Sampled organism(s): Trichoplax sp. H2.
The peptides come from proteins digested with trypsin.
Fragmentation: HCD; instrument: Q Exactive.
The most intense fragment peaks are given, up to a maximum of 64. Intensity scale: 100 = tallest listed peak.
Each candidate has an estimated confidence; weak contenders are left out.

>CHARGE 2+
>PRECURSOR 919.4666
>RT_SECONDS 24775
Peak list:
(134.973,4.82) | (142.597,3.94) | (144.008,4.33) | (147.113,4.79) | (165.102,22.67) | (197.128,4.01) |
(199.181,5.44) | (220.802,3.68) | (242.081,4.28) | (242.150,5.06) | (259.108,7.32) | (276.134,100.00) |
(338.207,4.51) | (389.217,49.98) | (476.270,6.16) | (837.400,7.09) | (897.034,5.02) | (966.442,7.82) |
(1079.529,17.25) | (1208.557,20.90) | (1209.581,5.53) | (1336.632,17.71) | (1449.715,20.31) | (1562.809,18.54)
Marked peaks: 147.113 (y1); 476.270 (y4); 837.400 (y7); 966.442 (y8); 1079.529 (y9); 1208.557 (y10); 1336.632 (y11); 1562.809 (y13); 276.134 (b2); 389.217 (b3); 259.108 (b2-NH3); 242.150 (QL internal)
Putative peptide: FQLLQELEETMSELK
Match confidence: secure
Other contenders: none
Calculated mass: 1836.9179 Da
Precursor error: +0.4 ppm
Share of listed intensity explained: 75%
From protein: Uncharacterized protein (TRIADDRAFT_57387, B3RZB0)
Residues: 345-359
Observed mass: 1836.919 Da